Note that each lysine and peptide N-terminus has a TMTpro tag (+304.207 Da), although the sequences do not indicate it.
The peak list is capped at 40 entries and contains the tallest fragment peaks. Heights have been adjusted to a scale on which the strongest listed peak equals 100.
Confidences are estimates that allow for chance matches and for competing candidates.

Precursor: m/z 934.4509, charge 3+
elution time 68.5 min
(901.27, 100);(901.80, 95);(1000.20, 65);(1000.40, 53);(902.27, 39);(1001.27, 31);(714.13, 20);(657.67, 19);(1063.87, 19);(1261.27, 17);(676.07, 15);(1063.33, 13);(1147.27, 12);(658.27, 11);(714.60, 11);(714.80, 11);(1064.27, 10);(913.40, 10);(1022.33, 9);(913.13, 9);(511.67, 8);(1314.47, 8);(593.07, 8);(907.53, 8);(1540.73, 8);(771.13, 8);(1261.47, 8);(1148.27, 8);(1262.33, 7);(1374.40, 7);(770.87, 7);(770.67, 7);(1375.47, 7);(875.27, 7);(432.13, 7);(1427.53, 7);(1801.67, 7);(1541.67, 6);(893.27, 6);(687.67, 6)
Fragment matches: 901.27 (b12²⁺); 1000.20 (y8); 714.13 (b9²⁺); 657.67 (b8²⁺); 1063.87 (b15²⁺); 1261.27 (y10); 676.07 (y5); 1147.27 (y9); 1022.33 (b6); 511.67 (b6²⁺); 1314.47 (b8); 593.07 (b7²⁺); 1540.73 (b10); 1148.27 (y9+i); 1374.40 (y11); 770.87 (b10²⁺); 1375.47 (y11+i); 875.27 (b5); 432.13 (y3); 1427.53 (b9); 1801.67 (b12); 1541.67 (b10+i); 687.67 (y11²⁺)
Putative peptide: EQQNAFYEILNM(ox)PNLN(deam)EEQR (possible) / EQQNAFYEILNM(ox)PNLNEEQ(deam)R (unlikely) / EQQNAFYEILNM(ox)PN(deam)LNEEQR (unlikely)
The doubt is over which residue is modified.
Protein: Immunoglobulin G-binding protein A (spa, P38507); Protein positions: 161-180

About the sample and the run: The sample is from Homo sapiens. Experimental condition: material: pluripotent stem cell chromatin; extract: anti-PCGF3+5 chromatin immunoprecipitation (RIME). Protease: trypsin. Data were collected with CID fragmentation on Orbitrap Fusion Lumos. Fragments were measured at unit resolution, so match them within 0.5 m/z.